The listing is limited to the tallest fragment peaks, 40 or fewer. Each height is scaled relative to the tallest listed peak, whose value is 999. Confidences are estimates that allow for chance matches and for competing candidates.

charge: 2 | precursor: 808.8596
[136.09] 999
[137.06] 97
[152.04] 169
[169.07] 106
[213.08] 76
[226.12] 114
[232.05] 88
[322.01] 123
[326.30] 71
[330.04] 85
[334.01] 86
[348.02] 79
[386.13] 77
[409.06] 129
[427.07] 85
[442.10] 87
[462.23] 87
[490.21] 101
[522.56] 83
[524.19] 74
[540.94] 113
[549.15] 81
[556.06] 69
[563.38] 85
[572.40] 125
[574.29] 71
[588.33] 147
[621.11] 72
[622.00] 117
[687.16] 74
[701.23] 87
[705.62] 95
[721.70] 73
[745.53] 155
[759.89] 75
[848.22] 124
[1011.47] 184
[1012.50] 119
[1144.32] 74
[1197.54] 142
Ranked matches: {"S[+79.9663]HDSVYFLGGLEGR": 0.95}
Theoretical neutral mass: 1615.7032 Da
Bonds covered: 9 of 13
Protein match: Pleckstrin homology-like domain family B member 2 (Phldb2, Q8K1N2)
Protein positions: 156-169
Species: Mus musculus
Order not fixed by the main ion series: S1-D3, L11-E12
Marked peaks: 136.09 (immonium Y), 1011.47 (y9), 588.33 (y6), 1197.54 (y11), 409.06 (b4-H3PO4), 572.40 (b10 2+), 848.22 (y8), 322.01 (b3-H3PO4), 1012.50 (y9 13C), 232.05 (y2), 701.23 (y7), 721.70 (b13 2+), 556.06 (y10 2+)

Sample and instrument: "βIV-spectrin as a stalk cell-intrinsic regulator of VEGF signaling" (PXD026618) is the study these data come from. The sample under study is from Mus musculus. Sample details: material: endothelial cells; extract: phosphopeptide enrichment, TiO2. Instrument for these spectra: Orbitrap Fusion Lumos. Fragments were measured at unit resolution, so match them within 0.5 m/z.